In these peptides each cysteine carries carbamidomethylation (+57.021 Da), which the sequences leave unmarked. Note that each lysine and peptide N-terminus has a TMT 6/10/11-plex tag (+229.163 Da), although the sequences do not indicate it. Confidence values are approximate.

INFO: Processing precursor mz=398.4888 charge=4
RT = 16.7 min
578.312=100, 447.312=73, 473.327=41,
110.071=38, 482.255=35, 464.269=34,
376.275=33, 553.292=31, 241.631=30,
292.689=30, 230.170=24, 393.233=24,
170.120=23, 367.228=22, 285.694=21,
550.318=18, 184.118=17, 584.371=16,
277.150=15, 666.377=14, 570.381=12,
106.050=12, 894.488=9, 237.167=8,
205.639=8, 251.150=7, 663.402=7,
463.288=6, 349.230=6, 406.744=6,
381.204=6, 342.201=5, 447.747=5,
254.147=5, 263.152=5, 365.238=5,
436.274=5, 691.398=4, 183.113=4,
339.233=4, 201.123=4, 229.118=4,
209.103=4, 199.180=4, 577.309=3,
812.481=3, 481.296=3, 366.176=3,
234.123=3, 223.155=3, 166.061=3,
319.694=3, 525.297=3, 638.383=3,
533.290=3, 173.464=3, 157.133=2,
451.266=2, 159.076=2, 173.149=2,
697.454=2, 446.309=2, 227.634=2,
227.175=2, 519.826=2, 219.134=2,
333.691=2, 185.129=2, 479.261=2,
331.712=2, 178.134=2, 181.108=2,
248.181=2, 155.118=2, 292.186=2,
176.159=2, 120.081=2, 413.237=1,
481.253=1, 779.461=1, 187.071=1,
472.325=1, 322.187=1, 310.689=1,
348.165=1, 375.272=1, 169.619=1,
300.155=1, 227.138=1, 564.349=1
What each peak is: {"376.275": "y1", "447.312": "y2", "584.371": "y3", "292.689": "y3^2", "697.454": "y4", "349.230": "y4^2", "812.481": "y5", "406.744": "y5^2", "463.288": "y6^2", "519.826": "y7^2", "367.228": "b1", "184.118": "b1^2", "482.255": "b2", "241.631": "b2^2", "553.292": "b3", "277.150": "b3^2", "666.377": "b4", "333.691": "b4^2", "779.461": "b5", "894.488": "b6", "447.747": "b6^2", "339.233": "a1", "525.297": "a3", "638.383": "a4", "157.133": "int(AL-CO)", "159.076": "int(DA-CO)", "181.108": "int(HA-CO)", "185.129": "int(AL)", "187.071": "int(DA)", "199.180": "int(LL-CO)", "201.123": "int(LD-CO)", "209.103": "int(HA)", "223.155": "int(LH-CO)", "227.175": "int(LL)", "229.118": "int(LD)", "251.150": "int(LH)", "300.155": "int(DAL)", "322.187": "int(LHA)", "342.201": "int(LLD)", "366.176": "int(DLH)", "413.237": "int(DALL)", "479.261": "int(LDLH)", "110.071": "H immonium", "230.170": "whole tag"}
Matches: {"HDALLDLHAK": "confident"}
Modified residues: only the fixed ones
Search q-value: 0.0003
Source protein: Vacuolar protein sorting-associated protein 27 (CTHT_0044300, G0S926)
Position in protein: 423-432
Species: Chaetomium thermophilum
Observed mass: 1589.926 Da
Order not fixed by the main ion series: none

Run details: Sample origin: Thermochaetoides thermophila. Recorded for this sample: strain: CGMCC 3.17990; material: mycelium; medium: CCM medium; time: 3 days growth; temperature: 30, 50 and 55 °C mixed in one TMT set; fraction: 1. Digestion protease: trypsin. Peptides were fragmented with HCD and the spectra were recorded on Q Exactive Plus.